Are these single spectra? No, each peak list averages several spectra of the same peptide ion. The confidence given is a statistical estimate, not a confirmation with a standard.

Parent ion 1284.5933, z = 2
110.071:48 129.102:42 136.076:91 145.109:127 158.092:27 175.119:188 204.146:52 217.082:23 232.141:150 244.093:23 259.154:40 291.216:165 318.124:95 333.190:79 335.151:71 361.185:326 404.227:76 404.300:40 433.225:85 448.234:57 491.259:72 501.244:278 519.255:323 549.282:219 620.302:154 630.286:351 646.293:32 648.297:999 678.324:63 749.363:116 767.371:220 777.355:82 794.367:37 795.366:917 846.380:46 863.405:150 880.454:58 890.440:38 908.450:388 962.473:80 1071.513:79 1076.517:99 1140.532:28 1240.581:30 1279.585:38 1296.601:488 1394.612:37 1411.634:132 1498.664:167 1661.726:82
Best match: [+144.1021]-SEASEFLYSNGYNVNAETLC[+57.0215]R (99%)
Modified residues: an iTRAQ 4-plex tag on the N-terminus and carbamidomethylation on C20
Molecular formula: C107[13C]3H166N29[15N]O39S
Matched intensity: 87%
Bond coverage: 17 of 20
Residues whose order the peaks leave open: A3-S4, S9-N10, G11-Y12
Peak labels: y1 = 175.12, y2 = 335.15, y3 = 448.23, y4 = 549.28, y5 = 678.32, y6 = 749.36, y7 = 863.41, y8 = 962.47, y9 = 1076.52, y11 = 1296.60, b1 = 232.14, b2 = 361.19, b4 = 519.26, b5 = 648.30, b6 = 795.37, b7 = 908.45, b8 = 1071.51, y1-NH3 = 158.09, y2-NH3 = 318.12, y7-NH3 = 846.38, y11-NH3 = 1279.59, b4-H2O = 501.24, b5-H2O = 630.29, b6-H2O = 777.36, b7-H2O = 890.44, b9-H2O = 1140.53, a1 = 204.15, a2 = 333.19, a3 = 404.23, a4 = 491.26, a5 = 620.30, a6 = 767.37, a7 = 880.45, int. SE = 217.08, imm. Y = 136.08, cleaved tag = 145.11

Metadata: The analysed material came from Plasmodium falciparum. For these spectra the fragmentation method was HCD.